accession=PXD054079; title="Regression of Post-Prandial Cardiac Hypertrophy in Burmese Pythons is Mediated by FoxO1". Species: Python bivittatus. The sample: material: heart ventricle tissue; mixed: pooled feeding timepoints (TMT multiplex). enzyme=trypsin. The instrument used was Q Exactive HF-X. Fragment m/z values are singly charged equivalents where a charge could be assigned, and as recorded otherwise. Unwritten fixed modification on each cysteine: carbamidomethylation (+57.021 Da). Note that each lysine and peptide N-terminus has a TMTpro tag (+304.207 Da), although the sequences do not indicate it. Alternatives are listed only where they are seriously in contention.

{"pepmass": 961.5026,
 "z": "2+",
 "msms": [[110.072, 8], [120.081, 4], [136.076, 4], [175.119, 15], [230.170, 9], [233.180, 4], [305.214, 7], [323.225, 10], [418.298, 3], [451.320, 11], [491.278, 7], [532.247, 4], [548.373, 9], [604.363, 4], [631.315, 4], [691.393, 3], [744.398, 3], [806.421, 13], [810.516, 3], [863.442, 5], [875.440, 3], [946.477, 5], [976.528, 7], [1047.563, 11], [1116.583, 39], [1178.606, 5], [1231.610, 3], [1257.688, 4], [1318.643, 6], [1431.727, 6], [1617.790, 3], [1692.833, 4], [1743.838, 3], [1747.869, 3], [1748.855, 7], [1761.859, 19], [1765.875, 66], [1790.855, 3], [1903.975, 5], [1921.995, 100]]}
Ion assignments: 175.12 is y1, 305.21 is whole tag, 491.28 is b2, 532.25 is y5, 604.36 is b3, 631.32 is y6, 691.39 is b4, 744.40 is y7, 806.42 is b5, 863.44 is b6, 875.44 is y8, 946.48 is y9, 976.53 is b7, 1047.56 is b8, 1116.58 is y11, 1178.61 is b9, 1231.61 is y12, 1318.64 is y13, 1431.73 is y14, 1922.00 is prec
Peptide matches:
1. GELSDGIAMLVAGNDR (high)
Chemical formula: C74[13C]7H137N21[15N]2O28S; Calculated mass: 1920.9900 Da; Explained intensity: 58%; Backbone bonds with an ion: 11 of 15; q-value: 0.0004; Observed mass: 1920.991 Da